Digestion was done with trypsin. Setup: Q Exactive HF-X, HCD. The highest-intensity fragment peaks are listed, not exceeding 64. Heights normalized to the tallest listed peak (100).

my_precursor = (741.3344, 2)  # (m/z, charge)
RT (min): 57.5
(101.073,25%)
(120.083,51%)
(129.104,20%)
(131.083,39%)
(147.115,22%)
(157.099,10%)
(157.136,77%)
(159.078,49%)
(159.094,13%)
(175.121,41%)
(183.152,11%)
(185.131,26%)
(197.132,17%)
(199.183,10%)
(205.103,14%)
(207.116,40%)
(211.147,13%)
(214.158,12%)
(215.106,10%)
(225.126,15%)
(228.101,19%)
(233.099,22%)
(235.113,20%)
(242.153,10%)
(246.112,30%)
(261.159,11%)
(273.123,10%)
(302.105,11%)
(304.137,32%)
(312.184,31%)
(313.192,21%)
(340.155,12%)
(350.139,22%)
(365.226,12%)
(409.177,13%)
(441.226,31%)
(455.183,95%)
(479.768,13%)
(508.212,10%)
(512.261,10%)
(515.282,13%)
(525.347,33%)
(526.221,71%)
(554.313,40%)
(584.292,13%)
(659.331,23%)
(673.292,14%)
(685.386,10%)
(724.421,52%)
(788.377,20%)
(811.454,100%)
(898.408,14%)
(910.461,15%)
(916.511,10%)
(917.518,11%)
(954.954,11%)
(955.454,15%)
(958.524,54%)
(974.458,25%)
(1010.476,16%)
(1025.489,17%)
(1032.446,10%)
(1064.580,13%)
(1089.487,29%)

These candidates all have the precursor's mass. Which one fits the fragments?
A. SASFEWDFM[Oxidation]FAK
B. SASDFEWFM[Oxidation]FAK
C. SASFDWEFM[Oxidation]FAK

Choice C (SASFDWEFM[Oxidation]FAK). Number of matched b and y ions: 6 for A, 7 for B and 9 for C.

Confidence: 99%
What each peak is:
y1 147.115
y3 365.226
y4 512.261
y5 659.331
y6 788.377
y7 974.458
y8 1089.487
b2 159.078
b3 246.112
b5 508.212
y1-H2O 129.104
y7-CH4SO 910.461
y8-CH4SO 1025.489
b3-H2O 228.101
a2 131.083
int(SFD) 350.139
imm F 120.083
imm W 159.094